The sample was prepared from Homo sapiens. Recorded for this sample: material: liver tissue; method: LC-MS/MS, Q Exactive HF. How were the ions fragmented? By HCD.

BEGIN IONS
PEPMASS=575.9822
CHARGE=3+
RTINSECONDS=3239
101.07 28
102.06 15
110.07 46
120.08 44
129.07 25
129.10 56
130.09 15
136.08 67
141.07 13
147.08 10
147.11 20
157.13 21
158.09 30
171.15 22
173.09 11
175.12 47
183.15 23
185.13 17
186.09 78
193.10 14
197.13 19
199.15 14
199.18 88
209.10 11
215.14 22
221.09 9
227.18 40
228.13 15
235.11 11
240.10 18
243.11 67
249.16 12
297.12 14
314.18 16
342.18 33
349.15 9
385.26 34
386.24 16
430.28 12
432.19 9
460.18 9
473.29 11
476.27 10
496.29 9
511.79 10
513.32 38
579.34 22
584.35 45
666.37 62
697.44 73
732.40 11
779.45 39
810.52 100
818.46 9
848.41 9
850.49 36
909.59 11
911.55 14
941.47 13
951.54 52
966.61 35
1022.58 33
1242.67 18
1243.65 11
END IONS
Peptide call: LLEQGYATALSGHPLR [0.99]
Mods: none
Chemical formula: C77H124N22O23
Precursor mass error: +2.2 ppm
Intensity explained: 39%
Backbone bonds with an ion: 10 of 15
Protein match: Stabilin-1 (STAB1, Q9NY15)
Position in protein: 1658-1673
Measured neutral mass: 1724.925 Da
Residues whose order the peaks leave open: E3-Q4, G5-Y6, G12-H13, P14-L15
Assigned peaks: 101.07 imm. Q, 102.06 imm. E, 110.07 imm. H, 136.08 imm. Y, 158.09 y1-NH3, 175.12 y1, 199.18 a2, 227.18 b2, 349.15 int(QGY), 385.26 y3, 476.27 y9 2+, 511.79 y10 2+, 579.34 y5, 666.37 y6, 779.45 y7, 850.49 y8, 951.54 y9, 1022.58 y10, 1242.67 y12